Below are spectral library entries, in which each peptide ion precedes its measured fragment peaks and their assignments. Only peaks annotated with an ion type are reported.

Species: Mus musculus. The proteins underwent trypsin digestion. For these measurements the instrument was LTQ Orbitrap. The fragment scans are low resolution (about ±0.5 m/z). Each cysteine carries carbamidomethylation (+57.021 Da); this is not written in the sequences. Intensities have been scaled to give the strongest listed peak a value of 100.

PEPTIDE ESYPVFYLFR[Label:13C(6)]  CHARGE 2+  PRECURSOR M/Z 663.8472
328.26 46 y2
362.08 7 b3-H2O
380.04 9 b3
441.31 100 y3
442.26 16 y3 isotope
459.05 10 b4-H2O
474.38 64 y7++
555.95 48 y8++
576.14 6 b5
586.37 6 y4-H2O
604.35 87 y4
605.41 13 y4 isotope
655.06 41 p-H2O++
723.41 42 b6
724.47 11 b6 isotope
751.26 78 y5
752.28 15 y5 isotope
850.40 18 y6
851.30 7 y6 isotope
947.38 88 y7
948.47 34 y7 isotope
How sure: confident

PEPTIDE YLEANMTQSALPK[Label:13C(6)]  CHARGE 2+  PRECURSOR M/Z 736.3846
250.28 34 y2
363.22 20 y3
434.13 10 y4
441.12 50 y8++
477.25 13 b4
521.39 18 y5
574.10 11 b5-NH3
591.28 9 b5
598.18 10 y11++
649.34 12 y6
722.07 33 b6
750.20 25 y7
806.12 11 b7-NH3
823.26 9 b7
881.25 29 y8
995.51 43 y9
1066.43 34 y10
1109.45 24 b10
1195.51 37 y11
1222.24 100 b11
How sure: confident